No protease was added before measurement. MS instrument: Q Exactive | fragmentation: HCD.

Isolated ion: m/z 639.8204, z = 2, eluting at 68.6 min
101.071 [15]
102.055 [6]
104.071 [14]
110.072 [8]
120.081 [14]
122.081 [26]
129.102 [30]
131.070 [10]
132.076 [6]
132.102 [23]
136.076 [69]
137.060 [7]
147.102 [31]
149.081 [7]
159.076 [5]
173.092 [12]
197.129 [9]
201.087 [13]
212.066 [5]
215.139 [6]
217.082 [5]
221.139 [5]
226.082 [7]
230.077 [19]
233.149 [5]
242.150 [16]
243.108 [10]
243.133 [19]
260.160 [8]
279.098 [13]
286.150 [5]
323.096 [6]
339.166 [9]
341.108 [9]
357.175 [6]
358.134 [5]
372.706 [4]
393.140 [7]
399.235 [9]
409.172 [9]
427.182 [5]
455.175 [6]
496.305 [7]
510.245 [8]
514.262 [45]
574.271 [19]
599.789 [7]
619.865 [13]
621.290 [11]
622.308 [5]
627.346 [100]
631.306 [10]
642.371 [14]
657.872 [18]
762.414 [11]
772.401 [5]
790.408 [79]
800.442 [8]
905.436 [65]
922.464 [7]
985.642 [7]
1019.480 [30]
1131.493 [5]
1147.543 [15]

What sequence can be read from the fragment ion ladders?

The precursor ion at m/z 639.8204 carries charge 2+, so its neutral mass is 1277.626 Da.

The b series is read from the N-terminus and starts from a proton (1.007):
b2 286.150: +285.143 = a gap that fits E + R, or V + W (order open)
b3 399.235: +113.085 = L/I
b4 514.262: +115.027 = D
b5 627.346: +113.084 = L/I
b6 790.408: +163.062 = Y
b7 905.436: +115.028 = D
b8 1019.480: +114.044 = N
b9 1147.543: +128.063 = Q
Mass difference, last b ion to MH+ minus H2O: 113.08 = L/I

That gives (285.143 Da)LDLYDNQL; these steps do not settle the rest. Mass does not tell L from I, so L stands for either.

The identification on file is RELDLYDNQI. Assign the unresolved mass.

Gap 285.143 -> RE (285.144)
Peptide mass: 1277.625 Da (calculated).

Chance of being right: 0.99
Peak annotations: y(1) 132.10; y(2) 260.16; b(2) 286.15; b(3) 399.24; b(4) 514.26; b(5) 627.35; b(6) 790.41; b(7) 905.44; b(8) 1019.48; b(8)^2 510.25; b(9) 1147.54; b(9)^2 574.27; y(2)-H2O 242.15; y(2)-NH3 243.13; y(3)-NH3 357.18; b(6)-H2O 772.40; a(6) 762.41; precursor-NH3^2 631.31; int DN 230.08; int NQ 243.11; int YD 279.10; int DNQ 358.13; int YDN 393.14; immonium Q 101.07; immonium E 102.06; immonium Y 136.08